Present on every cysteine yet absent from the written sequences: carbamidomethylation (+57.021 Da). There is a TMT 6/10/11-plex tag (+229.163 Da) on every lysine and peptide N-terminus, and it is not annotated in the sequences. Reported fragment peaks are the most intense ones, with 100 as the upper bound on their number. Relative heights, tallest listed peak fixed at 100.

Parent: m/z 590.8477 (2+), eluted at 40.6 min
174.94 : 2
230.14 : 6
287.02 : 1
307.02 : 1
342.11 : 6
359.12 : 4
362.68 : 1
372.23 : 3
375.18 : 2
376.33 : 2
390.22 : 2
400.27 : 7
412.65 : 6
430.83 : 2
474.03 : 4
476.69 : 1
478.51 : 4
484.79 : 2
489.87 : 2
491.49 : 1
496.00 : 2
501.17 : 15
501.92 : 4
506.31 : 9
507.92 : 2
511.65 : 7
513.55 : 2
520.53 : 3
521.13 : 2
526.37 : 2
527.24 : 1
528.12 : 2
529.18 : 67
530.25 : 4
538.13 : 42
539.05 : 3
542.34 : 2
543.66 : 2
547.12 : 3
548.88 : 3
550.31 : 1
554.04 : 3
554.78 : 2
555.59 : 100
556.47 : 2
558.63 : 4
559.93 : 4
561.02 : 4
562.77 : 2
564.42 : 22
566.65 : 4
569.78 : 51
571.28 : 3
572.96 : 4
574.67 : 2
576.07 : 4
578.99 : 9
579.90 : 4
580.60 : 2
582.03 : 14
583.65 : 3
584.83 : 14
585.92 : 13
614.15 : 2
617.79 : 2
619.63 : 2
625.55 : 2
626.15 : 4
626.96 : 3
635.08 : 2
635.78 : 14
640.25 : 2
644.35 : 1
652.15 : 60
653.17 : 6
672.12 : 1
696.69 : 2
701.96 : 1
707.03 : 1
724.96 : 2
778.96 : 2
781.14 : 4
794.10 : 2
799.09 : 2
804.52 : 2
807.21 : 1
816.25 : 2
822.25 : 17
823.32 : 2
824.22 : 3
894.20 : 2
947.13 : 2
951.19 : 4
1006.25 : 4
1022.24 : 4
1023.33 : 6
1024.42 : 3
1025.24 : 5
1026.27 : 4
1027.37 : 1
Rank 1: GLEPPVPSR 0.99
Modifications: only the fixed ones
Formula: C50[13C]4H90N13[15N]O15
Theoretical neutral mass: 1179.6815 Da
Precursor error: -0.5 ppm
Backbone bonds with an ion: 4 of 8
Protein match: non-specific serine/threonine protein kinase (Map4k4, A0A0A6YW53)
Location: 559-567
Protein's organism: Mus musculus
Precursor neutral mass: 1179.681 Da
Peaks accounted for: 342.11 is y3-NH3, 359.12 is y3, 372.23 is a2, 400.27 is b2, 501.17 is a3, 529.18 is b3, 530.25 is b3 13C, 538.13 is y5-NH3, 539.05 is y5-NH3 13C, 555.59 is y5, 556.47 is y5 13C, 582.03 is p-H2O++, 626.15 is b4, 652.15 is y6, 653.17 is y6 13C, 781.14 is y7, 822.25 is b6, 823.32 is b6 13C

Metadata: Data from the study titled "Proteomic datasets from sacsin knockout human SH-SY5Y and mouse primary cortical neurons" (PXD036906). Species of origin: Mus musculus. Proteolysis: trypsin. The experiment used CID for fragmentation. MS2 resolution: low (0.5 m/z tolerance).